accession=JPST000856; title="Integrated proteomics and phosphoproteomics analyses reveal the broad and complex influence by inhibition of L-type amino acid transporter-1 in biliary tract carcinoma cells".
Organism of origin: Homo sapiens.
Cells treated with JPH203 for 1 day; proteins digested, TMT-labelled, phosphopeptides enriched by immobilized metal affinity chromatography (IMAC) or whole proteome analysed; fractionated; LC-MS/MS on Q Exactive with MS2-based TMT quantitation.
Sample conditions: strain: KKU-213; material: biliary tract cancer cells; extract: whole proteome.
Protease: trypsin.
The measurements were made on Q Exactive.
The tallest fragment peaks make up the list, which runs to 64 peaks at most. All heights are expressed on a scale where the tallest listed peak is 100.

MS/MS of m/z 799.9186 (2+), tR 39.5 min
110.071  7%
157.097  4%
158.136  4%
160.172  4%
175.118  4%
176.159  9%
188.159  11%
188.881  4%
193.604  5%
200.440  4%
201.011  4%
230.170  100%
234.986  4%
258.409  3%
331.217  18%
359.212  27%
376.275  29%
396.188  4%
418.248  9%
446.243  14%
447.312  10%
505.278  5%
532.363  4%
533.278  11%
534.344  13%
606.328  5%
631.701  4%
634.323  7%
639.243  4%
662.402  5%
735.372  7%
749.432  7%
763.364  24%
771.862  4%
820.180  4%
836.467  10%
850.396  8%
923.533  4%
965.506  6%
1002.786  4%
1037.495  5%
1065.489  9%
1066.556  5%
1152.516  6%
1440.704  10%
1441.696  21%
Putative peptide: [TMT6plex]-ESSTESSQSAK[TMT6plex] [99%]
Mods: a TMT 6/10/11-plex tag on the N-terminus and a TMT 6/10/11-plex tag on K11; Molecular formula: C59[13C]8H113N15[15N]2O27; Calculated monoisotopic mass: 1597.8201 Da; Error: +1.6 ppm; Share of listed intensity explained: 72%; Protein: Chloride channel CLIC-like protein 1 (CLCC1, Q96S66); Residues: 485-495; Order taken from the database: none
Annotated peaks: 230.170 (whole tag); 331.217 (a1); 359.212 (b1); 376.275 (y1); 418.248 (a2); 446.243 (b2); 447.312 (y2); 505.278 (a3); 533.278 (b3); 534.344 (y3); 606.328 (a4); 634.323 (b4); 662.402 (y4); 735.372 (a5); 749.432 (y5); 763.364 (b5); 836.467 (y6); 850.396 (b6); 965.506 (y7); 1037.495 (a8); 1065.489 (b8); 1066.556 (y8); 1152.516 (b9)